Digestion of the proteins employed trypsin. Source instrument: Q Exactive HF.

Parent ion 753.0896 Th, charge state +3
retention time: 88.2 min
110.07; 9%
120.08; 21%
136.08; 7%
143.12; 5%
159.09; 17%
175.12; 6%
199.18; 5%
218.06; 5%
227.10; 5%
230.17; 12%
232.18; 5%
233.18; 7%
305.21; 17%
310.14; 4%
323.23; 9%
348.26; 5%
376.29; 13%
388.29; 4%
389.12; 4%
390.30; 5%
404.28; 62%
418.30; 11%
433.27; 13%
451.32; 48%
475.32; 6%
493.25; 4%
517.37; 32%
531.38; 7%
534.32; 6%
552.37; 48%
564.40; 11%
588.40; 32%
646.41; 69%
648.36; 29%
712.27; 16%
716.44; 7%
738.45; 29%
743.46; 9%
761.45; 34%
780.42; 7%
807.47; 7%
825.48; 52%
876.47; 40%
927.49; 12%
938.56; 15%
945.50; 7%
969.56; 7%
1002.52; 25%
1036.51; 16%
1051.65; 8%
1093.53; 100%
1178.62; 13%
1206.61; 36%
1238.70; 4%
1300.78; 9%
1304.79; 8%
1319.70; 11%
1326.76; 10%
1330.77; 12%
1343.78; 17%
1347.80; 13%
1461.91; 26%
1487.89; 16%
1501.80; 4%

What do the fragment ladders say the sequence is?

Precursor m/z = 753.0896, charge = 3+, neutral mass = 2256.247 Da.

Reading the y ions from the C-terminus, with water plus a proton (19.018) as the start:
y1 451.32: +432.30 = K(+304.21)
y2 552.37: +101.05 = T
y3 738.45: +186.08 = W
y4 825.48: +87.03 = S
y5 938.56: +113.08 = L/I
y6 1051.65: +113.09 = L/I
From the last y ion up to MH+: 1205.60 = residues not identified by this step

b ladder as read from the N-terminus, with a proton (1.007) as the base:
b1 433.27: +432.26 = Q with the terminal +304.21
b2 534.32: +101.05 = T
b3 648.36: +114.04 = N
b4 761.45: +113.09 = L/I
b5 876.47: +115.02 = D
b6 1036.51: +160.04 = C(+57.02)
b7 1093.53: +57.02 = G
b8 1206.61: +113.08 = L/I
b9 1319.70: +113.09 = L/I

The match is (+304.21)-QTNLDC(+57.02)GILISWTK(+304.21) (calculated mass 2256.243 Da). Telling L from I takes more than these masses.

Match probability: 99%
Marked peaks:
| m/z | ion |
|---|---|
| 159.09 | imm. W |
| 218.06 | C(+57.02)G internal |
| 305.21 | intact tag |
| 433.27 | b1+ |
| 451.32 | y1+ |
| 534.32 | b2+ |
| 552.37 | y2+ |
| 648.36 | b3+ |
| 738.45 | y3+ |
| 761.45 | b4+ |
| 807.47 | y4-H2O+ |
| 825.48 | y4+ |
| 876.47 | b5+ |
| 938.56 | y5+ |
| 1036.51 | b6+ |
| 1051.65 | y6+ |
| 1093.53 | b7+ |
| 1178.62 | a8+ |
| 1206.61 | b8+ |
| 1319.70 | b9+ |
| 1501.80 | b11-H2O+ |